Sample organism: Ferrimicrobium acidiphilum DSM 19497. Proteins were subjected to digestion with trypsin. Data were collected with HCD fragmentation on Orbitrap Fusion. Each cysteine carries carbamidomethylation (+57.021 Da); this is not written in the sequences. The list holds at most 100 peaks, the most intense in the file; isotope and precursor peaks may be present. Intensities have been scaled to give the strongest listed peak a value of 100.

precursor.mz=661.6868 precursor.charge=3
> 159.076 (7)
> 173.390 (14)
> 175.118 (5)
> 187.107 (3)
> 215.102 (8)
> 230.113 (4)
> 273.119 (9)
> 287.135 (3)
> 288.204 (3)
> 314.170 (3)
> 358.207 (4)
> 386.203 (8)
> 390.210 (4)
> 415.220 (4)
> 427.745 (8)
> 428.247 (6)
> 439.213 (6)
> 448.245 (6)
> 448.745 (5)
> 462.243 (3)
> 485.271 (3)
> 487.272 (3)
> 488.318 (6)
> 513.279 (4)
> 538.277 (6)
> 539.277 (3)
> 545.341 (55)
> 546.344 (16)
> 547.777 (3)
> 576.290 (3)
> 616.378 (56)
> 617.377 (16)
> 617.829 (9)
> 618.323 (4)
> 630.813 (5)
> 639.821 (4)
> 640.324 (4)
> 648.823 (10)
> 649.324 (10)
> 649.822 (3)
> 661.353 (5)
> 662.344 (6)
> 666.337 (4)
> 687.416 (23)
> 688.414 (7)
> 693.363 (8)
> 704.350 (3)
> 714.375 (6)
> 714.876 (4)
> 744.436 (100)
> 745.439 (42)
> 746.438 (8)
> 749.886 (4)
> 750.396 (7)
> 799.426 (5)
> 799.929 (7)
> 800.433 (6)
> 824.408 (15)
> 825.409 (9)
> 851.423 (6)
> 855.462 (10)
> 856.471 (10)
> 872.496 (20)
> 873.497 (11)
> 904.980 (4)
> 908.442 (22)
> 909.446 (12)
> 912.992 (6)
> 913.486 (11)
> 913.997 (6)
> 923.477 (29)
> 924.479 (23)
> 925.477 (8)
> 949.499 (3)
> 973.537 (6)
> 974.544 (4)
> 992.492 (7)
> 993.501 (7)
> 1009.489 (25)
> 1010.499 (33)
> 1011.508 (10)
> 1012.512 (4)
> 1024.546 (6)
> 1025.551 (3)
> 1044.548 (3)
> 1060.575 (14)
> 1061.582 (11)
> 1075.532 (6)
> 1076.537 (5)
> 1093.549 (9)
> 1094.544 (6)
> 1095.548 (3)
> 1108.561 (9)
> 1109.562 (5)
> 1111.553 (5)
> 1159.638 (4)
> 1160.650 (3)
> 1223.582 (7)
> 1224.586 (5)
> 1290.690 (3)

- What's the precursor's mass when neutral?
  Using (m/z − 1.00728) × 3, the mass is 1982.039 Da.

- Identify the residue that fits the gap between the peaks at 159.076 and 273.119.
  The residue matching the gap of 114.043 is asparagine (N), residue mass 114.043.

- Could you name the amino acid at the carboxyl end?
  R, arginine.

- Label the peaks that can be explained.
  y1+ +R = 175.12, y2+ +I = 288.20, y4+ +SI = 488.32, y5+ +G = 545.34, y6+ +A = 616.38, y7+ +A = 687.42, y8+ +G = 744.44, y9+ +Q = 872.50, y10+ +T = 973.54, y10++ = 487.27, y11+ +S = 1060.58, y12+ +V = 1159.64, y13+ +M = 1290.69, y14++ +H = 714.38, y15++ +A = 749.89, y16++ +V = 799.43, y18++ +NL = 912.99, b2+ +SA = 159.08, b3+ +N = 273.12, b4+ +L = 386.20, b5+ +V = 485.27, b7+ +AH = 693.36, b8+ +M = 824.41, b9+ +V = 923.48, b9++ = 462.24, b10+ +S = 1010.50, b11+ +T = 1111.55, b13++ +QG = 648.82, b19++ = 904.98, y9-NH3+ = 855.46, y9-H2O++ = 427.75, b10-H2O+ = 992.49, b11-H2O+ = 1093.55, b11-NH3++ = 547.78, b13-H2O++ = 639.82, a4+ = 358.21, internal VS = 187.11, internal TQ = 230.11, internal TQG = 287.14, internal VAHM = 439.21, y9-H2O++ M+1 = 428.25, y5+ M+1 = 546.34, y6+ M+1 = 617.38, b13-H2O++ M+1 = 640.32, b13++ M+1 = 649.32, b13++ M+2 = 649.82, y7+ M+1 = 688.41, y14++ M+1 = 714.88, y8+ M+1 = 745.44, y8+ M+2 = 746.44, y16++ M+1 = 799.93, y16++ M+2 = 800.43, b8+ M+1 = 825.41, y9-NH3+ M+1 = 856.47, y9+ M+1 = 873.50, y18++ M+1 = 913.49, b9+ M+1 = 924.48, b9+ M+2 = 925.48, y10+ M+1 = 974.54, b10-H2O+ M+1 = 993.50, b10+ M+1 = 1011.51, b10+ M+2 = 1012.51, y11+ M+1 = 1061.58, b11-H2O+ M+1 = 1094.54, b11-H2O+ M+2 = 1095.55, y12+ M+1 = 1160.65

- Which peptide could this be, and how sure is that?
  SANLVAHMVSTQGAAGSIIR
ID confidence: near certain
Could also be: n/a
Probable co-eluting peptide: VDVTGFQWGWK (2+, m/z 661.83): b2+ = 215.10, b3+ = 314.17, b4+ = 415.22, y4+ = 576.29, y5+ = 704.35, y6+ = 851.42, y7+ = 908.44, y8+ = 1009.49, y9+ = 1108.56, y10+ = 1223.58